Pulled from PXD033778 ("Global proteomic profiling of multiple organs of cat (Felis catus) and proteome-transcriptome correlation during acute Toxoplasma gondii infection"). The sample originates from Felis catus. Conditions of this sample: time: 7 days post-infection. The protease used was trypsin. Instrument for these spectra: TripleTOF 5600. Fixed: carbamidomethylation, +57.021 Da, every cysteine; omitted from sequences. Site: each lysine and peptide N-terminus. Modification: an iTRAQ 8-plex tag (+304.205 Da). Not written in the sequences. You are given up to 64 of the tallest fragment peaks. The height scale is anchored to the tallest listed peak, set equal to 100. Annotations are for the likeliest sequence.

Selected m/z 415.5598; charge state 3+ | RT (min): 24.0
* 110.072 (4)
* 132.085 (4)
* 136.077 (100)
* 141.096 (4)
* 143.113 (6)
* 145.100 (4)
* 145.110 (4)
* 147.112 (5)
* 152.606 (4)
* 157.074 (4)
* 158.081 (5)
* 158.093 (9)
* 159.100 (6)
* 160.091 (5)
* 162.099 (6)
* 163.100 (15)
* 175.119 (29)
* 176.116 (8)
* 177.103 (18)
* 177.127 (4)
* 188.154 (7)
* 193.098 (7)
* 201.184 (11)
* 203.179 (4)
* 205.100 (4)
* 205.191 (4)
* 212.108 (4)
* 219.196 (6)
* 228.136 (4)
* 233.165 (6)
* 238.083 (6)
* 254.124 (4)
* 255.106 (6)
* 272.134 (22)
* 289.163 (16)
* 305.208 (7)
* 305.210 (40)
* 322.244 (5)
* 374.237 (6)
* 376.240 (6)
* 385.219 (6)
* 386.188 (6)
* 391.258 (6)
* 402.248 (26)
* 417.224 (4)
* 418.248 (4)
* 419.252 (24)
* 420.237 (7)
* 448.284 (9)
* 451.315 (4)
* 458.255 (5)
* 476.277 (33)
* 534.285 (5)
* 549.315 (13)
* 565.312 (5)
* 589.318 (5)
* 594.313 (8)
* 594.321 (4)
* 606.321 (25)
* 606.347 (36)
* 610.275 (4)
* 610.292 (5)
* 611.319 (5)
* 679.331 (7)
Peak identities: [(136.08, "imm. Y"), (476.28, "b2"), (175.12, "y1"), (402.25, "y3"), (419.25, "b1"), (272.13, "y2-17"), (289.16, "y2"), (549.32, "y4"), (448.28, "a2"), (158.09, "y1-17"), (679.33, "b4-17"), (385.22, "y3-17"), (391.26, "a1"), (228.14, "IN internal")]
Sequences that fit:
1. NGYGFINR (secure, 99%)
Modifications: only the fixed ones
Error: -3.3 ppm
Explained intensity: 45%
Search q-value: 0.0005
Residues the ladder does not order: Y3-G4